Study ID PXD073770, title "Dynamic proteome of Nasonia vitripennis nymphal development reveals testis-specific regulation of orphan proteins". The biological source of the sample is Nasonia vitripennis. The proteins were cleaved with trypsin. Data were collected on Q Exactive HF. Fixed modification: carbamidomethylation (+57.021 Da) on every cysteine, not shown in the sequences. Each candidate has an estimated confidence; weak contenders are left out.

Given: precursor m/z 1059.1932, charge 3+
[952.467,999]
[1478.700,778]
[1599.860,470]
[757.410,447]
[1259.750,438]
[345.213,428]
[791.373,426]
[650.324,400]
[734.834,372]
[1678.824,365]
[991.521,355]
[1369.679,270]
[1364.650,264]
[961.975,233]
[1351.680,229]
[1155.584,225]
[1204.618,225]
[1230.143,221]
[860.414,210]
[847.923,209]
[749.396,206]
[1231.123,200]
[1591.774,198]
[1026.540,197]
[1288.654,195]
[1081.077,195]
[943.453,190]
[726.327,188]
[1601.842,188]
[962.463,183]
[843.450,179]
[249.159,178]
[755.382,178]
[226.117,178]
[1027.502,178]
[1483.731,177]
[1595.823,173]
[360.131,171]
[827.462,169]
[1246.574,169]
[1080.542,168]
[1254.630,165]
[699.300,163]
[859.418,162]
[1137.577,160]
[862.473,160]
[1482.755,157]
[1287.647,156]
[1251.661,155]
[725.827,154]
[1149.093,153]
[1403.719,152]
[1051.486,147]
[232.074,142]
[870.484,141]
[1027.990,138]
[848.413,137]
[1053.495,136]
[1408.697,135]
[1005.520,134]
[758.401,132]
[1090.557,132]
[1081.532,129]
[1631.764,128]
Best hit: CAQNGSVWITEDSKPVYEIQLPDSLPTK
Estimated confidence: 0.90
Could also be: none
PTMs: only the fixed ones
Formula: C140H219N35O47S
Calculated monoisotopic mass: 3174.5543 Da
Share of listed intensity explained: 21%
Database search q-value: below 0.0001
Protein: 15-hydroxyprostaglandin dehydrogenase [NAD(+)]-like (A0A7M7G6X8)
Position in protein: 299-326
Organism: Nasonia vitripennis
Peaks accounted for:
[952.467,999] <none>
[1478.700,778] <none>
[1599.860,470] <y14>
[757.410,447] <y7>
[1259.750,438] <none>
[345.213,428] <y3>
[791.373,426] <none>
[650.324,400] <none>
[734.834,372] <none>
[1678.824,365] <none>
[991.521,355] <none>
[1369.679,270] <none>
[1364.650,264] <none>
[961.975,233] <none>
[1351.680,229] <y24++>
[1155.584,225] <none>
[1204.618,225] <none>
[1230.143,221] <y21++>
[860.414,210] <none>
[847.923,209] <none>
[749.396,206] <none>
[1231.123,200] <none>
[1591.774,198] <none>
[1026.540,197] <none>
[1288.654,195] <none>
[1081.077,195] <none>
[943.453,190] <none>
[726.327,188] <none>
[1601.842,188] <none>
[962.463,183] <none>
[843.450,179] <none>
[249.159,178] <none>
[755.382,178] <none>
[226.117,178] <none>
[1027.502,178] <none>
[1483.731,177] <none>
[1595.823,173] <none>
[360.131,171] <b3>
[827.462,169] <none>
[1246.574,169] <b11>
[1080.542,168] <y19++>
[1254.630,165] <none>
[699.300,163] <b7-H2O>
[859.418,162] <none>
[1137.577,160] <none>
[862.473,160] <none>
[1482.755,157] <none>
[1287.647,156] <none>
[1251.661,155] <none>
[725.827,154] <none>
[1149.093,153] <none>
[1403.719,152] <y12>
[1051.486,147] <none>
[232.074,142] <b2>
[870.484,141] <y8>
[1027.990,138] <none>
[848.413,137] <none>
[1053.495,136] <parent-NH3+++>
[1408.697,135] <y25++>
[1005.520,134] <none>
[758.401,132] <none>
[1090.557,132] <none>
[1081.532,129] <none>
[1631.764,128] <none>